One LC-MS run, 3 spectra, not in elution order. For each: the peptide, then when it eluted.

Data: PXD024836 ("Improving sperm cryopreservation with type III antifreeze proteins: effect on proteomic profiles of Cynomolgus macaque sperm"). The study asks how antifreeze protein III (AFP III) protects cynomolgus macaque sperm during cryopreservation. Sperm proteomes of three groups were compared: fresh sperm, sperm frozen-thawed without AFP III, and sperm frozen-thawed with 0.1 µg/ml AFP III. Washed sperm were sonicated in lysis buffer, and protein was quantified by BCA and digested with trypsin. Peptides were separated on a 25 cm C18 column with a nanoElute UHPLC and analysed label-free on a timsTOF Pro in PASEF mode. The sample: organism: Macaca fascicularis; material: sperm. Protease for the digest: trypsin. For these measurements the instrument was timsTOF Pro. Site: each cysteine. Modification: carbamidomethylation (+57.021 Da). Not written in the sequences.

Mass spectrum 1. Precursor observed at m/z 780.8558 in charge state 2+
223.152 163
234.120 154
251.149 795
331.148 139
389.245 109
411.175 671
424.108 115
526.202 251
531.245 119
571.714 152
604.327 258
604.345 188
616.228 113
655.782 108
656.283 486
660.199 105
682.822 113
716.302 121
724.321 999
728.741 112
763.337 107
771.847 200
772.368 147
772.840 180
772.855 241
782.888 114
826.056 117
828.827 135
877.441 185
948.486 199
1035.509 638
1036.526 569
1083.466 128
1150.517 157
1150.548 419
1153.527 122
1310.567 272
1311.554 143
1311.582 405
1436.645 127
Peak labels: 223.152 (a2) | 251.149 (b2) | 389.245 (y3) | 411.175 (b3) | 526.202 (b4) | 604.345 (y5) | 655.782 (y11++) | 724.321 (y12++) | 771.847 (p-H2O++) | 772.368 (p-NH3++) | 877.441 (y7) | 948.486 (y8) | 1035.509 (y9) | 1150.548 (y10) | 1310.567 (y11)
Call: LHCN[+0.9840]SACLTNTIR - 0.99
Eluted at 16.9 min

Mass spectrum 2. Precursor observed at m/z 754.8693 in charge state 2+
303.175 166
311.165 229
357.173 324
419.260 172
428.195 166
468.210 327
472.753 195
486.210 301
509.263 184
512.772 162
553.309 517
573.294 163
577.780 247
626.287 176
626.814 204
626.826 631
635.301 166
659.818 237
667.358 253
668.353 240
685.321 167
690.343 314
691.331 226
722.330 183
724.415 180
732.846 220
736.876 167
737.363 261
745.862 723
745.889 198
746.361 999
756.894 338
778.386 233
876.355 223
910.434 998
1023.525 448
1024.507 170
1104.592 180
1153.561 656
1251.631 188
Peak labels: 303.175 (y2) | 357.173 (b3) | 468.210 (b4-H2O) | 486.210 (b4) | 553.309 (y4) | 667.358 (y5) | 690.343 (y11++) | 745.862 (p-H2O++) | 746.361 (p-NH3++) | 778.386 (y6-NH3) | 910.434 (y7) | 1023.525 (y8) | 1251.631 (y10)
Call: EQVELDQNHLQR - 0.99
Eluted at 26.0 min

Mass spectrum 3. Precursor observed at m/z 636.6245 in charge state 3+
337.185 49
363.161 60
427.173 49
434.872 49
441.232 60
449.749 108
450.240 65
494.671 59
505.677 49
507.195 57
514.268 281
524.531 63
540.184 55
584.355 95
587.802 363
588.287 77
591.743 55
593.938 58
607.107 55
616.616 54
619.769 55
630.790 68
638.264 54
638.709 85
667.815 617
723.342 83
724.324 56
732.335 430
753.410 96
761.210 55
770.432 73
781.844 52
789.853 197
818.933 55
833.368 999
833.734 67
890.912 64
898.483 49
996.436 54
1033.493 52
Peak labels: 427.173 (b4-H2O) | 441.232 (y7-NH3++) | 449.749 (y7++) | 514.268 (y8++) | 584.355 (y5) | 587.802 (y9++) | 667.815 (y10++) | 732.335 (y11++) | 753.410 (y6-NH3) | 770.432 (y6) | 789.853 (y12++) | 833.368 (y13++) | 898.483 (y7)
Call: ELSDECFEQWGVRPR - 0.99
Eluted at 39.1 min